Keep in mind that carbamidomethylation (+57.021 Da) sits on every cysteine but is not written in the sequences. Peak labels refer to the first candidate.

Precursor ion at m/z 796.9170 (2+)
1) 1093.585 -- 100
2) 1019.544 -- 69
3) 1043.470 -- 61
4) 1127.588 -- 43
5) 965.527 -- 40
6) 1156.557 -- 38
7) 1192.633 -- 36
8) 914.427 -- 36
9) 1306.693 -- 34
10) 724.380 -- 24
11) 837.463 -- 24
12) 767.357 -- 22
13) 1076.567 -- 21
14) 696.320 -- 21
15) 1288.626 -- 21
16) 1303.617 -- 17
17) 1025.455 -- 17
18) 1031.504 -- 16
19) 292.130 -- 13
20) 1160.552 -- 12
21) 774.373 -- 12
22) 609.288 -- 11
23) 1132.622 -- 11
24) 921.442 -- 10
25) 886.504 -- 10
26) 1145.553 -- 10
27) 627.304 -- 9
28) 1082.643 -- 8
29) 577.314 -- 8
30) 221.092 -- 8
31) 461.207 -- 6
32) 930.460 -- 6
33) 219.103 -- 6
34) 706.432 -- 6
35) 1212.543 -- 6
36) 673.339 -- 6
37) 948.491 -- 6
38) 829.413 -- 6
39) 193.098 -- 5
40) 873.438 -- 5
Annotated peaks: [(577.31, "y5"), (724.38, "y6"), (837.46, "y7"), (948.49, "y8-17"), (965.53, "y8"), (1076.57, "y9-17"), (1093.59, "y9"), (1192.63, "y10"), (1306.69, "y11")]
ID: TGQNVQQLFSMIAR - 0.99
Molecular formula: C68H113N21O21S
Error: +3.4 ppm
Intensity explained: 36%
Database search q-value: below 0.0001
Protein match: Putative Ras-related protein Rab-5C (BN1205_070135, A0A125YVT5)
Residues: 185-198
Species: Toxoplasma gondii
Measured neutral mass: 1591.819 Da
Order not fixed by the main ion series: T1-Q3, S10-R14
Probable second peptide in the scan: GYAFIEFASFEDAK/2 at m/z 797.88, with b2 221.09, b3 292.13, y5 609.29, y6 696.32, y7 767.36, y8 914.43, y9 1043.47, y10 1156.56, y11 1303.62

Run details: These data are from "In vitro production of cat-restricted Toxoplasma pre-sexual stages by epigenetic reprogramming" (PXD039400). The study covers Homo sapiens and Toxoplasma gondii RH. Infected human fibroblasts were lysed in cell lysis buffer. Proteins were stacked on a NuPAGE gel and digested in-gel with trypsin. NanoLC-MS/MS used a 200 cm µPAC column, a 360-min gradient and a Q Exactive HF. Sample conditions: strain: RH AP2XII-1 mAID / AP2XI-2 mAID; material: infected human foreskin fibroblast cells; genotype: AP2XII-1 and AP2XI-2 conditional double knockdown (auxin-inducible degron); treatment: indole-3-acetic acid (AP2 depletion); time: 48 h; medium: DMEM with 10% fetal bovine serum. For digestion, trypsin was used. For these measurements the instrument was Q Exactive HF.